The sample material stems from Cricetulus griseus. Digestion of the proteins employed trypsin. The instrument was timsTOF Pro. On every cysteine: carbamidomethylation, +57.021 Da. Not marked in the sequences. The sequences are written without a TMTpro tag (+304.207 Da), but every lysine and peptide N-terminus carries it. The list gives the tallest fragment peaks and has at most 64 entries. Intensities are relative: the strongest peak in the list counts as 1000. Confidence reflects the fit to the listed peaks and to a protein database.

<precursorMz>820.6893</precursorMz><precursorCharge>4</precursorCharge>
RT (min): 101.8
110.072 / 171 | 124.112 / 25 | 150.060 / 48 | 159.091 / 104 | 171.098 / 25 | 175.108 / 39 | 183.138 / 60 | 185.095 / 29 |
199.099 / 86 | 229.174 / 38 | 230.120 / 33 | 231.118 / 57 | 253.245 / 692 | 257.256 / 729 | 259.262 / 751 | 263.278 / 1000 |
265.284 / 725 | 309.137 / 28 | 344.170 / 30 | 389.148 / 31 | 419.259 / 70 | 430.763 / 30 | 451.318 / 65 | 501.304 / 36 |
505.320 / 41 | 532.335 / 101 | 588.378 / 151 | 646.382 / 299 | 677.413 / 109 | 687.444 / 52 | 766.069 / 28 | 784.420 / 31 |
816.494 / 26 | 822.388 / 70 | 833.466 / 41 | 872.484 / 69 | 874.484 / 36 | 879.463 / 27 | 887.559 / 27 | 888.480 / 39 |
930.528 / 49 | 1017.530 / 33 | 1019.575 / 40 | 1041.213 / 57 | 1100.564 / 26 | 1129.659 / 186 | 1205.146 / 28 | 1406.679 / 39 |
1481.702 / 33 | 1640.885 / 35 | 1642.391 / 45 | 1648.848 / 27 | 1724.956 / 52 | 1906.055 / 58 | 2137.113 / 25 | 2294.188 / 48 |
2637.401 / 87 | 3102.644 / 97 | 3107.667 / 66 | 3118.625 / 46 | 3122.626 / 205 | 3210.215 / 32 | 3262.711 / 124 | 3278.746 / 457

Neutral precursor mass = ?
From (m/z − 1.00728) × 4 we get 3278.728 Da.

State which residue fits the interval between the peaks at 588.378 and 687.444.
Gap of 99.066 observed, consistent with residue mass 99.068 for valine (V).

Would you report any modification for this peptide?
No modification to report.

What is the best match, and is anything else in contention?
NLNPELGTDTDKEQWNEVHK (confidence 99%)

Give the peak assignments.
imm H 110.072, imm W 159.091, b1 419.259, y1 451.318, b2 532.335, y2 588.378, b3 646.382, y3 687.444, y4 816.494, b5 872.484, y5 930.528, y12 2137.113

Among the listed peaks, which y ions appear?
y1, y2, y3, y4, y5 and y12.